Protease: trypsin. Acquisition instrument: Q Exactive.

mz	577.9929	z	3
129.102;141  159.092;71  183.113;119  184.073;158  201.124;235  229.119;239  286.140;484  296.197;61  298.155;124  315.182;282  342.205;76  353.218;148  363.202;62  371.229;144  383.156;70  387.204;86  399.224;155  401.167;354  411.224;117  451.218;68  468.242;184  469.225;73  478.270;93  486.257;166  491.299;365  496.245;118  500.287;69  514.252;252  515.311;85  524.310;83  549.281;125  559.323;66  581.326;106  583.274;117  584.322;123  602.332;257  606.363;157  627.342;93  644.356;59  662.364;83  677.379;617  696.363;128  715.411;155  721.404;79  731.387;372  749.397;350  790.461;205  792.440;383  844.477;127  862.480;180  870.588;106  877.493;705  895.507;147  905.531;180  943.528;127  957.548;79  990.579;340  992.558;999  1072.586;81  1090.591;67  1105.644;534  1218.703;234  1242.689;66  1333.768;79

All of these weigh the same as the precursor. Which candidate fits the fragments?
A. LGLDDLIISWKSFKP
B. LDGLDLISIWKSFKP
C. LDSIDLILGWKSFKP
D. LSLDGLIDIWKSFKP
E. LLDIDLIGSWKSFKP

Chosen: B (LDGLDLISIWKSFKP).

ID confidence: confident
Peaks accounted for:
- W immonium, 159.092
- a2, 201.124
- b2, 229.119
- b3, 286.140
- internal LDL, 342.205
- internal KSF, 363.202
- a4, 371.229
- internal SIW, 387.204
- b4, 399.224
- internal DGLD, 401.167
- y4, 478.270
- a5, 486.257
- internal KSFK, 491.299
- b5-H2O, 496.245
- internal ISIW, 500.287
- b5, 514.252
- internal WKSF, 549.281
- y5, 606.363
- b6, 627.342
- b12-H2O^2, 662.364
- y12-NH3^2, 715.411
- y6, 792.440
- y7, 905.531
- y8, 992.558
- y9, 1105.644
- y11, 1333.768